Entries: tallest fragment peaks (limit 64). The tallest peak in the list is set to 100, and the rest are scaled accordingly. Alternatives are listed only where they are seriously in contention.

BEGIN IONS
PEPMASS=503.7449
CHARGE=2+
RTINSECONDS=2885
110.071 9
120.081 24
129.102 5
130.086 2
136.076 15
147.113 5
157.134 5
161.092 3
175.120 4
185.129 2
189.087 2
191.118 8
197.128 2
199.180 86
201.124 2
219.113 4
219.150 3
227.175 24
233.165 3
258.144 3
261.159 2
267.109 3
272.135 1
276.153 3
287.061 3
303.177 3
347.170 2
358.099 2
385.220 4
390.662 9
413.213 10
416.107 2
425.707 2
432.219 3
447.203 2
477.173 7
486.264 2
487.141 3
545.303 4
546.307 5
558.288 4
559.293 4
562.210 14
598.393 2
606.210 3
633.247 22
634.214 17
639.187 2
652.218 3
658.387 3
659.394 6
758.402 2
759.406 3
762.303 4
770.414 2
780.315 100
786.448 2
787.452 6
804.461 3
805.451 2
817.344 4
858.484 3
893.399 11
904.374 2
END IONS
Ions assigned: 147.113 -> y1 | 276.153 -> y2 | 413.213 -> y3 | 562.210 -> y4 | 633.247 -> y5 | 780.315 -> y6 | 390.662 -> y6^2+ | 893.399 -> y7 | 447.203 -> y7^2+ | 227.175 -> b2 | 129.102 -> y1-H2O | 130.086 -> y1-NH3 | 258.144 -> y2-H2O | 762.303 -> y6-H2O | 199.180 -> a2 | 233.165 -> internal IF-CO | 261.159 -> internal IF | 267.109 -> internal HE | 287.061 -> internal C[+45.9877]H | 358.099 -> internal AC[+45.9877]H | 416.107 -> internal C[+45.9877]HE | 487.141 -> internal AC[+45.9877]HE | 110.071 -> immonium H | 120.081 -> immonium F
Assignment: LIFAC[+45.9877]HEK (confident, 99%)
PTMs: methylthio (MMTS) blocking on C5; Mass error: -2.3 ppm; Explained intensity: 70%; Backbone bonds with an ion: 7 of 7; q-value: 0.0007; Taxon: Rattus norvegicus; Precursor neutral mass: 1005.475 Da; Order not shown by the fragments: none
Apparently also in the isolation window: FAQLIEQR (2+), giving 175.120 -> y1 | 219.113 -> b2 | 303.177 -> y2 | 347.170 -> b3 | 432.219 -> y3 | 545.303 -> y4 | 658.387 -> y5 | 786.448 -> y6

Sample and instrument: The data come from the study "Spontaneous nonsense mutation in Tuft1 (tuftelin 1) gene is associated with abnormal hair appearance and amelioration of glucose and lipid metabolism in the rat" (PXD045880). The biological source of the sample is Rattus norvegicus. Recorded for this sample: strain: BXH6 recombinant inbred; material: liver; genotype: Tuft1 nonsense mutant. Peptides were generated by digestion with trypsin. Spectra were recorded on Orbitrap Exploris 480 using HCD fragmentation.